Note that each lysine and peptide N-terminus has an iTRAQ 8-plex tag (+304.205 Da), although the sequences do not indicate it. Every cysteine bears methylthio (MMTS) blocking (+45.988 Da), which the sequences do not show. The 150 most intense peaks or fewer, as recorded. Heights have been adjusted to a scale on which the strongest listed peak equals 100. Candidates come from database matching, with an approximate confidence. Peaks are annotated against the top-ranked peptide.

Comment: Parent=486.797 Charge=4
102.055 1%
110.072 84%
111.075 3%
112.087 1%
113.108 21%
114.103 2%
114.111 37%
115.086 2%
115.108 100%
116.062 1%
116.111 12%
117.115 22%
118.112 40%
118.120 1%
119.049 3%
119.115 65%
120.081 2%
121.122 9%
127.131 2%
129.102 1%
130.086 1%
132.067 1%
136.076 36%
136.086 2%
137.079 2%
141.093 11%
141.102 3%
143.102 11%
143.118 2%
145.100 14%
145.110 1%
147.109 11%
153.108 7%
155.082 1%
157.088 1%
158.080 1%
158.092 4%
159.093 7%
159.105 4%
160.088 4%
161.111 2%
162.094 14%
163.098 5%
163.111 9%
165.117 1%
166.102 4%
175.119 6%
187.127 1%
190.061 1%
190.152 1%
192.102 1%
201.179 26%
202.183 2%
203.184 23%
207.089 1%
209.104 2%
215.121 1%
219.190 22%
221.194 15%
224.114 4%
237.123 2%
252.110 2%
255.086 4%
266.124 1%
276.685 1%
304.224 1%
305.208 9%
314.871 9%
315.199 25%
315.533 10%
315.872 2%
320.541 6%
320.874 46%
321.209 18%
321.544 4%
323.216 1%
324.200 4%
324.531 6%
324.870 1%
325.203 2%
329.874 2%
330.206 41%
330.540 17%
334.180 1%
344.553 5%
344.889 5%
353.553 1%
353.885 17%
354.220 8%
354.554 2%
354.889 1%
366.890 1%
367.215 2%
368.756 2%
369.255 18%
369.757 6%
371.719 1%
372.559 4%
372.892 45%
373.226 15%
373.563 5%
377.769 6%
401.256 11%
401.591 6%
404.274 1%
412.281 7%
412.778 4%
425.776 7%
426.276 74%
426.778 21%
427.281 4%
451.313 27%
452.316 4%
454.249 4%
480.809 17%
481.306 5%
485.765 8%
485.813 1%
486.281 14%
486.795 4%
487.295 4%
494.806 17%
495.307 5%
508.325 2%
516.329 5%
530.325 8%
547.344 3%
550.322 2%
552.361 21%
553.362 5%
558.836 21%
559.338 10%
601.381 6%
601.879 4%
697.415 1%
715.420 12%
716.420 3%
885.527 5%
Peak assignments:
| m/z | ion |
|---|---|
| 451.313 | y1 +K |
| 552.361 | y2 +T |
| 276.685 | y2²⁺ |
| 715.420 | y3 +Y |
| 885.527 | y5 +GI |
| 369.255 | b1²⁺ +K |
| 426.276 | b2²⁺ +N |
| 494.806 | b3²⁺ +H |
| 330.206 | b3³⁺ |
| 530.325 | b4²⁺ +A |
| 353.885 | b4³⁺ |
| 558.836 | b5²⁺ +G |
| 372.892 | b5³⁺ |
| 697.415 | y3-H2O |
| 550.322 | b5-NH3²⁺ |
| 486.795 | precursor⁴⁺ |
| 266.124 | internal HAG |
| 110.072 | imm. H |
| 136.076 | imm. Y |
| 305.208 | whole tag |
| 113.108 | tag reporter |
| 114.103 | tag reporter |
| 114.111 | tag reporter |
| 115.108 | tag reporter |
| 116.111 | tag reporter |
| 117.115 | tag reporter |
| 118.112 | tag reporter |
| 118.120 | tag reporter |
| 119.115 | tag reporter |
| 121.122 | tag reporter |
| 111.075 | imm. H M+1 |
| 137.079 | imm. Y M+1 |
| 330.540 | b3³⁺ M+1 |
| 354.220 | b4³⁺ M+1 |
| 354.554 | b4³⁺ M+2 |
| 354.889 | b4³⁺ M+3 |
| 369.757 | b1²⁺ M+1 |
| 373.226 | b5³⁺ M+1 |
| 373.563 | b5³⁺ M+2 |
| 426.778 | b2²⁺ M+1 |
| 427.281 | b2²⁺ M+2 |
| 452.316 | y1 M+1 |
| 495.307 | b3²⁺ M+1 |
| 553.362 | y2 M+1 |
| 559.338 | b5²⁺ M+1 |
| 716.420 | y3 M+1 |
Proposed peptide: KNHAGIYTK
Confidence in the match: 0.99
Modified residues: only the fixed ones
Molecular formula: C67[13C]21H146N23[15N]3O22
Intensity explained: 62%
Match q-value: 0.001
Precursor neutral mass: 1943.159 Da

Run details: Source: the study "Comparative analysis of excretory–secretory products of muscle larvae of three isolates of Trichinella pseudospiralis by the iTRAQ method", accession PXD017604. The sample comes from Trichinella pseudospiralis. Recorded for this sample: material: excretory-secretory products of muscle larvae; time: muscle larva stage; isolates mixed: USA, Australia, Russia (2 channels each). Enzymatic digestion was performed using trypsin. Mass spectrometer used: Q Exactive.